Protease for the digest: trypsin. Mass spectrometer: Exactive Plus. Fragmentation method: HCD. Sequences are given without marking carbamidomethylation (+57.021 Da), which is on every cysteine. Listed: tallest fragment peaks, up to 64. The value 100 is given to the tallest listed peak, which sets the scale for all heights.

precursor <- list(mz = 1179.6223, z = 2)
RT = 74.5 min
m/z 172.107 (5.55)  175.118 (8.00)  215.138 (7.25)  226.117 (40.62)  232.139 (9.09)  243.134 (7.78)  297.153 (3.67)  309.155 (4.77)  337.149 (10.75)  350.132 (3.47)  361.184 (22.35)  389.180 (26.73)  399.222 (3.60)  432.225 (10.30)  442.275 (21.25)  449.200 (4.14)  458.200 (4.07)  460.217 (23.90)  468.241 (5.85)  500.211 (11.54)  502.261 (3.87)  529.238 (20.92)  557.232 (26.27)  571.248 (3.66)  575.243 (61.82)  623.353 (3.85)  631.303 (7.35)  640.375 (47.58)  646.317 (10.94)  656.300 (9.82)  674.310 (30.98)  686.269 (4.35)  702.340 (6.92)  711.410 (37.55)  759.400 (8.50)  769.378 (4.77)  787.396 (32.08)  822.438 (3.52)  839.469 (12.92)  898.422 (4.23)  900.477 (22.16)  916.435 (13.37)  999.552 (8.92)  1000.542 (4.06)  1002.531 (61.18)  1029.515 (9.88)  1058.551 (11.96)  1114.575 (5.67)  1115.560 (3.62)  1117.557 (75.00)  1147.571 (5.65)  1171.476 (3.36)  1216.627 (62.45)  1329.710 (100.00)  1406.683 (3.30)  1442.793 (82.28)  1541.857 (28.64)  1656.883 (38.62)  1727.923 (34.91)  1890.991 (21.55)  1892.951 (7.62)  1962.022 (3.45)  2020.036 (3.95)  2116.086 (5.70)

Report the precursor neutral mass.
Multiplying (m/z − 1.00728) by 2 gives a neutral mass of 2357.230 Da.

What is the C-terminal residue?
Arginine, symbol R.

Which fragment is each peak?
- y1+ +R, 175.118
- y2+ +G, 232.139
- y4+ +PL, 442.275
- y6+ +PT, 640.375
- y7+ +A, 711.410
- y8+ +Q, 839.469
- y9+ +Y, 1002.531
- y10+ +D, 1117.557
- y11+ +V, 1216.627
- y12+ +L, 1329.710
- y13+ +I, 1442.793
- y14+ +V, 1541.857
- y15+ +D, 1656.883
- y16+ +A, 1727.923
- y17+ +Y, 1890.991
- y18+ +A, 1962.022
- y20+ +PG, 2116.086
- y20++, 1058.551
- b2+ +LE, 243.134
- b5+ +PGA, 468.241
- b6+ +Y, 631.303
- b7+ +A, 702.340
- b9+ +DV, 916.435
- b10+ +I, 1029.515
- y6-NH3+, 623.353
- y8-NH3+, 822.438
- b9-H2O+, 898.422
- a2+, 215.138
- PGA internal, 226.117
- QAP internal, 297.153
- YAD internal, 350.132
- PGAY internal, 389.180
- ADVI internal, 399.222
- YADV internal, 449.200
- YQAP internal, 460.217
- PGAYAD internal, 575.243

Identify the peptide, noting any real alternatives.
LEPGAYADVILVDYQAPTPLGR (99%)

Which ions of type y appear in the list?
y1, y2, y4, y6, y7, y8, y9, y10, y11, y12, y13, y14, y15, y16, y17, y18 and y20.

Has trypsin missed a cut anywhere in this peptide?
No missed cleavages.

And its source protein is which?
Amidohydrolase (Moth_1957, Q2RH34), residues 365 to 386; the same sequence is also encoded elsewhere (other genes: 1).